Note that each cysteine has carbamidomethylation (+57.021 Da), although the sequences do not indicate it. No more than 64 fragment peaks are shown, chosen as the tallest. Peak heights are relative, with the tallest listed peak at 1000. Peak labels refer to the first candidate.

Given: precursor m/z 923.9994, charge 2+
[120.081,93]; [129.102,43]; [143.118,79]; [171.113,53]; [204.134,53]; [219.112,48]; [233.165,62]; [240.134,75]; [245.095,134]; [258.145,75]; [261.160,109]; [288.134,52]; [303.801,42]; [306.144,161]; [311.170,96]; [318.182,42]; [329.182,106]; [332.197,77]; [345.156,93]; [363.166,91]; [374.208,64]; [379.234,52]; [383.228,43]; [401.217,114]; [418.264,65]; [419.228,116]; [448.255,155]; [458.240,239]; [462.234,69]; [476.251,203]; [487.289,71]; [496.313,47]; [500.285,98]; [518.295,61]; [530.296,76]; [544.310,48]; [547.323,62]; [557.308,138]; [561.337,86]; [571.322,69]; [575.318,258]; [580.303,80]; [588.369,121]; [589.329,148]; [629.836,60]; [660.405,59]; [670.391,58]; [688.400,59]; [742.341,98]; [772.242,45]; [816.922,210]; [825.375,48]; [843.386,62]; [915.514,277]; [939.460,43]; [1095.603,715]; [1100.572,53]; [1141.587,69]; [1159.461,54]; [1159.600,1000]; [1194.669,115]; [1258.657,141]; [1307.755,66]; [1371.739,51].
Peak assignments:
204.134  y2 +GK
418.264  y4 +TL
588.369  y6 +GL
915.514  y9 +PTE
1159.600  y11 +PM(ox)
580.303  y11 2+
1258.657  y12 +V
629.836  y12 2+
1371.739  y13 +L
171.113  b2 +GI
258.145  b3 +S
329.182  b4 +A
476.251  b5 +F
589.329  b6 +L
688.400  b7 +V
129.102  y1-H2O
1095.603  y11-CH4SO
1141.587  y11-H2O
1194.669  y12-CH4SO
1307.755  y13-CH4SO
240.134  b3-H2O
311.170  b4-H2O
458.240  b5-H2O
571.322  b6-H2O
670.391  b7-H2O
143.118  a2
448.255  a5
561.337  a6
660.405  a7
219.112  internal AF
233.165  internal FL-CO
245.095  internal PM(ox)
261.160  internal FL
288.134  internal SAF-H2O
306.144  internal SAF
332.197  internal AFL
419.228  internal ISAF
120.081  F immonium
Best match: GISAFLVPM(ox)PTEGLTLGK (confidence 0.98)
Modified residues: oxidation on M9
Formula: C84H139N19O25S
Monoisotopic mass: 1845.9910 Da
Error: -3.7 ppm
Explained intensity: 72%
Bonds covered: 10 of 17
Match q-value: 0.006
Observed mass: 1845.984 Da
Order taken from the database: G1-I2, P8-M9, P10-E12, G13-L14, T15-L16, G17-K18

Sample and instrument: Proteomic profiling of the invasive, bloom-forming jellyfish Phyllorhiza punctata across three tissues (oral arms, gonads, mantle) from aquarium-maintained adult specimens, integrated with transcriptome data to describe tissue-specific functions, venom components such as jellyfish toxins and phospholipase A2, and antimicrobial peptide candidates. One run per tissue. The peptides result from digestion with trypsin. The spectra were recorded on Q Exactive HF.